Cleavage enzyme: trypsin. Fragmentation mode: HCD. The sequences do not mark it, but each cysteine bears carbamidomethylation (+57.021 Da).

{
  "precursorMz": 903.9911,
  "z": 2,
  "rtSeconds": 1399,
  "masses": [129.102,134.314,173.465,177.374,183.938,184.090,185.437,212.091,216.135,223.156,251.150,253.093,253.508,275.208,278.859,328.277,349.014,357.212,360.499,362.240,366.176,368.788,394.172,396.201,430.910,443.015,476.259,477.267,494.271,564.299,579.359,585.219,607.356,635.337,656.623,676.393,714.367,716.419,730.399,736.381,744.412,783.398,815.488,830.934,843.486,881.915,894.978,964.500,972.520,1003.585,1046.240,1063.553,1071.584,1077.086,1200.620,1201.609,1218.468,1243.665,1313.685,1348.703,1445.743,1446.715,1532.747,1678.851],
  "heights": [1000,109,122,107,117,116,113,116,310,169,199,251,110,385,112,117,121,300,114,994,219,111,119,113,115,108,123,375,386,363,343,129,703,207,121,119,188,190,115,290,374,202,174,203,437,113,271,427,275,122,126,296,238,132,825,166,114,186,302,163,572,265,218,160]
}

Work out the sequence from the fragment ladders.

The precursor at m/z 903.9911, charge 2+, has a neutral mass of 1805.968 Da.

y ions, from the C-terminus, starting at water plus a proton (19.018):
y2 275.208: +256.190 = a mass that would fit K + K
y3 362.240: +87.032 = S
y4 477.267: +115.027 = a mass that would fit D
y5 564.299: +87.032 = S
y6 635.337: +71.038 = A
y7 736.381: +101.044 = T
y9 964.500: +228.119 = maybe D + L/I, or E + V; order not shown
y10 1063.553: +99.053 = V
y11 1200.620: +137.067 = H
y12 1313.685: +113.065 = L/I
y 1678.851: +365.166 = a stretch of undetermined residues
Mass difference, last y ion to MH+: 128.12 = K

b ladder, read from the N-terminal end, beginning with a proton (1.007):
b 357.212: +356.205 = a stretch of undetermined residues
b 494.271: +137.059 = H
b 607.356: +113.085 = L/I
b 744.412: +137.056 = H
b 843.486: +99.074 = V
b 972.520: +129.034 = E
b 1071.584: +99.064 = V
b 1243.665: +172.081 = maybe A + T; order not shown
b 1445.743: +202.078 = maybe A + M, or D + S, or T + T; order not shown
Going from the last b ion to the whole peptide (MH+ minus water): 343.22 = a stretch of undetermined residues

From b 357.212, y 1678.851 and the neutral mass: 228.08 = maybe M + P, or N + N; order not shown

Together the steps give K[228.08 Da]HLHVEVTAS[115.027 Da]S[256.190 Da], with each open stretch written as its mass. L = Leu or Ile.

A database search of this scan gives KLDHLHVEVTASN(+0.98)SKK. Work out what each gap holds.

- LD: calculated 228.111, observed 228.08
- N(+0.98): calculated 115.027, observed 115.027
- KK: calculated 256.190, observed 256.190
Calculated mass 1805.964 Da; observed 1805.968 Da.

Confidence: confident, 99%
Ions assigned:
  275.208 y2
  362.240 y3
  477.267 y4
  564.299 y5
  635.337 y6
  736.381 y7
  964.500 y9
  1063.553 y10
  1200.620 y11
  1313.685 y12
  783.398 y14++
  1678.851 y15
  357.212 b3
  494.271 b4
  607.356 b5
  744.412 b6
  843.486 b7
  972.520 b8
  1071.584 b9
  1243.665 b11
  1445.743 b13
  1532.747 b14
  830.934 b15++
  129.102 y1-H2O
  476.259 b4-H2O
  714.367 b13-H2O++
  579.359 a5
  716.419 a6
  815.488 a7
  894.978 parent-H2O++
  216.135 internal SK
  223.156 internal HL-CO
  251.150 internal HL
  253.093 internal DH
  366.176 internal LDH